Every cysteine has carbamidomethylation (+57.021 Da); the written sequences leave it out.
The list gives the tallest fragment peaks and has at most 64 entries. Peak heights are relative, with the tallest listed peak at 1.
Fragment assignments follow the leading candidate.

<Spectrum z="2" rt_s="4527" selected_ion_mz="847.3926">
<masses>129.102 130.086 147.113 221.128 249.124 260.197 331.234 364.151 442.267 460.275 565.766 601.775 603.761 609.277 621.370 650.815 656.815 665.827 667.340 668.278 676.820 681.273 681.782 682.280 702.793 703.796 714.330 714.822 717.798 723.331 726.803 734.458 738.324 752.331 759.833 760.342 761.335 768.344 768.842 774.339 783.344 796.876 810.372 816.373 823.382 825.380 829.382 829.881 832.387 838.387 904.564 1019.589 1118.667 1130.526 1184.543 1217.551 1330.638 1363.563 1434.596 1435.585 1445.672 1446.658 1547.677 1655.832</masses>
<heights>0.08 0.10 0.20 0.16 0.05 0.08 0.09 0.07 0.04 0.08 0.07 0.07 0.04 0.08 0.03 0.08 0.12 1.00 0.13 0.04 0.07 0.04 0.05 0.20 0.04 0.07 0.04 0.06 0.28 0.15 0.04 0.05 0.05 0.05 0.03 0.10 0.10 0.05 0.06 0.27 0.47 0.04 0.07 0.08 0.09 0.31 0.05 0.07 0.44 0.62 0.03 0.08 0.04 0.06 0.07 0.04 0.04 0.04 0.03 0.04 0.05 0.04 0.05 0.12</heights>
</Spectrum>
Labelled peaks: no assignments
Peptide matches: no peptide assigned

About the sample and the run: Biological source: Synechocystis sp. PCC 6803 substr. GT-S. Phycobilisome core was cross-linked with BS3-H12/D12 (10-, 50- or 100-fold excess), quenched with Tris, desalted and acetone precipitated. It was reduced with TCEP, alkylated with iodoacetamide and digested with Lys-C and trypsin, then analysed by LC-MS/MS on a Q Exactive HF. The sample: treatment: BS3 chemical cross-linking. The peptides result from digestion with trypsin. Analysis was carried out on Q Exactive HF.